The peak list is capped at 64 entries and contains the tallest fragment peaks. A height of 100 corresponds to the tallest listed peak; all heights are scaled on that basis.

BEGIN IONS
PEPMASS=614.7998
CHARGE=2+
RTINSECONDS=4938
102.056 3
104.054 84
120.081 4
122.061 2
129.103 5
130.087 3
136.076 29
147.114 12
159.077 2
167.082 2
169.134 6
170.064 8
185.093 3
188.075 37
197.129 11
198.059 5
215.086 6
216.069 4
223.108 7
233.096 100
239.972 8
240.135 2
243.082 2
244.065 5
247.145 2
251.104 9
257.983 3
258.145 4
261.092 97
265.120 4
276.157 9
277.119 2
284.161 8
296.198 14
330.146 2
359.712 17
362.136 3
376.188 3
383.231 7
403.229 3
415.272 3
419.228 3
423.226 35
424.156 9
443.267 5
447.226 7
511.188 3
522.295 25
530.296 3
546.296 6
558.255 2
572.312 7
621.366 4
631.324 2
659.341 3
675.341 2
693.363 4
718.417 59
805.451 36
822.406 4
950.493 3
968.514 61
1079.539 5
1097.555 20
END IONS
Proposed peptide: MEYSPVVFEK
Confidence: 0.99
Modifications: none
Precursor error: +0.4 ppm
Cleavages seen: 9 of 9
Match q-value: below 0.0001
Observed mass: 1227.585 Da
Stretches of unproven order: none
Explained peaks: imm. E at 102.056, imm. M at 104.054, imm. F at 120.081, y1-H2O at 129.103, y1-NH3 at 130.087, imm. Y at 136.076, y1 at 147.114, internal SP-H2O at 167.082, internal PV-CO at 169.134, internal SP at 185.093, internal PV at 197.129, internal YS-CO at 223.108, a2 at 233.096, b2-H2O at 243.082, internal VF at 247.145, internal YS at 251.104, y2-H2O at 258.145, b2 at 261.092, y2 at 276.157, internal FE at 277.119, internal SPV at 284.161, internal PVV at 296.198, y6++ at 359.712, internal VFE at 376.188, internal SPVV at 383.231, y7++ at 403.229, y3 at 423.226, b3 at 424.156, internal PVVF at 443.267, internal YSPV at 447.226, b4 at 511.188, y4 at 522.295, internal PVVFE at 572.312, y5 at 621.366, y6 at 718.417, y7 at 805.451, y8 at 968.514, y9-H2O at 1079.539, y9 at 1097.555

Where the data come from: Cleavage enzyme: trypsin. The instrument was Q Exactive.